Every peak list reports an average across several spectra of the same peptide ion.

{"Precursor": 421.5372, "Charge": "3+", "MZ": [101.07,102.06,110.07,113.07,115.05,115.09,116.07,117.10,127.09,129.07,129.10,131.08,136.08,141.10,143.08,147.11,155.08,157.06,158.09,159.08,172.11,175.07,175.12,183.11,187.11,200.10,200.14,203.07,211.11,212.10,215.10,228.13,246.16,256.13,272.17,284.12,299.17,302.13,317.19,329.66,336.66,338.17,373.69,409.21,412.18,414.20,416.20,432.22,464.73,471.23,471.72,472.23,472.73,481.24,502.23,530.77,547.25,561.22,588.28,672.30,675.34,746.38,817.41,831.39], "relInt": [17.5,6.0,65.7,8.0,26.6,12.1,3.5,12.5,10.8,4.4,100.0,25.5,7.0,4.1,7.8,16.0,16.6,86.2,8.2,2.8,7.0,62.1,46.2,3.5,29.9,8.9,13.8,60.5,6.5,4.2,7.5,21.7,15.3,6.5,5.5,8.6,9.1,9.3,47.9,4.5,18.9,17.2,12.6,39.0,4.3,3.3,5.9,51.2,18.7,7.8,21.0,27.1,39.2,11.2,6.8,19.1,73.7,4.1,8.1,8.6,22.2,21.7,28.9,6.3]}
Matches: {"SDV[Oxidation]QAAKDDAAR": 0.99}
Modifications: oxidation on V3
Formula: C49H83N17O22
Theoretical neutral mass: 1261.5899 Da
Share of listed intensity explained: 48%
Cleavages seen: 9 of 11
Protein: Major outer membrane lipoprotein Lpp (lpp, P69776)
Location: 53-64
Taxon: Escherichia coli
Residues whose order the peaks leave open: S1-D2, V3-Q4
Annotated peaks:
  175.12 y1 +R
  246.16 y2 +A
  317.19 y3 +A
  432.22 y4 +D
  547.25 y5 +D
  675.34 y6 +K
  338.17 y6++
  746.38 y7 +A
  373.69 y7++
  817.41 y8 +A
  409.21 y8++
  530.77 y10++ +V[Oxidation]Q
  203.07 b2 +SD
  831.39 b8
  416.20 b8++
  158.09 y1-NH3
  329.66 y6-NH3++
  464.73 y9-NH3++
  175.07 a2
  115.09 int AA-CO
  143.08 int AA
  172.11 int QA-CO
  200.10 int QA
  200.14 int AK
  101.07 imm Q

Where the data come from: Sample organism: Escherichia coli. How were the ions fragmented? By HCD.